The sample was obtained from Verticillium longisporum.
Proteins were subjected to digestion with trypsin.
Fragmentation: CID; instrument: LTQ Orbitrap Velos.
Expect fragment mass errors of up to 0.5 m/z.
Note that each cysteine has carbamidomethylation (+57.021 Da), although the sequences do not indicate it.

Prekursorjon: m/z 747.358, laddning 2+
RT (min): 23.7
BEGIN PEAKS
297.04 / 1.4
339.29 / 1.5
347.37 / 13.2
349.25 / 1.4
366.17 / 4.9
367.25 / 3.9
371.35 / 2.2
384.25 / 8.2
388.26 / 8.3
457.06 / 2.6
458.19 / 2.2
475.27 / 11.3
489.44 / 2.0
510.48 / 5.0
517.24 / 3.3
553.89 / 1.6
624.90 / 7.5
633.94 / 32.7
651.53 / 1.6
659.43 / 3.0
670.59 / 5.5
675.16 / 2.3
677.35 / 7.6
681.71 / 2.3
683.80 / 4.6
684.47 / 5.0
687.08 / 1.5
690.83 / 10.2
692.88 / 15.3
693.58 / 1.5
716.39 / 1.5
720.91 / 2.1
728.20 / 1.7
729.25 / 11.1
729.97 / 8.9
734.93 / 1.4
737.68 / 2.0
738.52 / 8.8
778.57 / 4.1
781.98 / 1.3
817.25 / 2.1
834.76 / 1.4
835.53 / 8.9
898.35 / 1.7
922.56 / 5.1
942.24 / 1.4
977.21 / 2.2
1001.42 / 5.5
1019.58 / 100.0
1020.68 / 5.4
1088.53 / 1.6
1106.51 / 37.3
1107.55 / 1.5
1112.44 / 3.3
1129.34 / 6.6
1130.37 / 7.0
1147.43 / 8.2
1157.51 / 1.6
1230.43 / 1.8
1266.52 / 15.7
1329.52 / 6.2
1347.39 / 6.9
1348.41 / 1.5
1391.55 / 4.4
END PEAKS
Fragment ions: 347.37: y3 +TVK | 517.24: y5 +GI | 677.35: y6 +C | 778.57: y7 +T | 835.53: y8 +G | 922.56: y9 +S | 1019.58: y10 +P | 510.48: y10 2+ | 1106.51: y11 +S | 1266.52: y12 +C | 633.94: y12 2+ | 690.83: y13 2+ +N | 388.26: b3 +INC | 475.27: b4 +S | 716.39: b7 +PSG | 1147.43: b11 | 1001.42: y10-H2O | 371.35: b3-NH3 | 457.06: b4-H2O | 1130.37: b11-NH3 | 1329.52: b13-H2O | 738.52: parent-H2O 2+ | 1020.68: y10 13C | 1107.55: y11 13C
Match: INCSPSGTCGITVK (99%)
Modifications: only the fixed ones; Explained intensity: 69%; Observed mass: 1492.701 Da